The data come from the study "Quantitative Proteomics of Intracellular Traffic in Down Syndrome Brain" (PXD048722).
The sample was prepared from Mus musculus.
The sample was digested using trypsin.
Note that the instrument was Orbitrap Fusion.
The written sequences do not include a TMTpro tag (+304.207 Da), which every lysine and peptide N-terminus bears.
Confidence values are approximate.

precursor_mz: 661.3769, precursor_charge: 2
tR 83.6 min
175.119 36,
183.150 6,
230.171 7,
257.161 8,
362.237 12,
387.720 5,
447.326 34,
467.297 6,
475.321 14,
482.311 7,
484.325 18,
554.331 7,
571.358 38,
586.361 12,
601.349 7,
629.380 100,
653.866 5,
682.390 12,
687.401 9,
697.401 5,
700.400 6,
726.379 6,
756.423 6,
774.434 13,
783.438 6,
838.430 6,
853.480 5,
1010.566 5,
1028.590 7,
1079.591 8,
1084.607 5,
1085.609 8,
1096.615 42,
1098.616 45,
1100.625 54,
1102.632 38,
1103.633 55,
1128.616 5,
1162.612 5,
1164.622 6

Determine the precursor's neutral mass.
The m/z less the proton mass (1.00728), all multiplied by 2, is 1320.739 Da.

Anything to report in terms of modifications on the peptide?
Yes, record oxidation on M3.

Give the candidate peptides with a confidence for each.
GIM(+15.99)ESPIVR (firm)

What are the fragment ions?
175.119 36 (y1),
183.150 6 (unknown),
230.171 7 (unknown),
257.161 8 (y2-NH3),
362.237 12 (b1),
387.720 5 (unknown),
447.326 34 (a2),
467.297 6 (y4-NH3),
475.321 14 (b2),
482.311 7 (unknown),
484.325 18 (y4),
554.331 7 (y5-NH3),
571.358 38 (y5),
586.361 12 (unknown),
601.349 7 (unknown),
629.380 100 (precursor-CH4SO++),
653.866 5 (unknown),
682.390 12 (y6-H2O),
687.401 9 (b4-CH4SO),
697.401 5 (unknown),
700.400 6 (y6),
726.379 6 (unknown),
756.423 6 (unknown),
774.434 13 (b5-CH4SO),
783.438 6 (y7-CH4SO),
838.430 6 (b5),
853.480 5 (unknown),
1010.566 5 (unknown),
1028.590 7 (unknown),
1079.591 8 (unknown),
1084.607 5 (unknown),
1085.609 8 (unknown),
1096.615 42 (unknown),
1098.616 45 (unknown),
1100.625 54 (unknown),
1102.632 38 (unknown),
1103.633 55 (unknown),
1128.616 5 (unknown),
1162.612 5 (unknown),
1164.622 6 (unknown)

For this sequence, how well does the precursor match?
The error is -0.3 ppm, given a calculated m/z of 661.3771.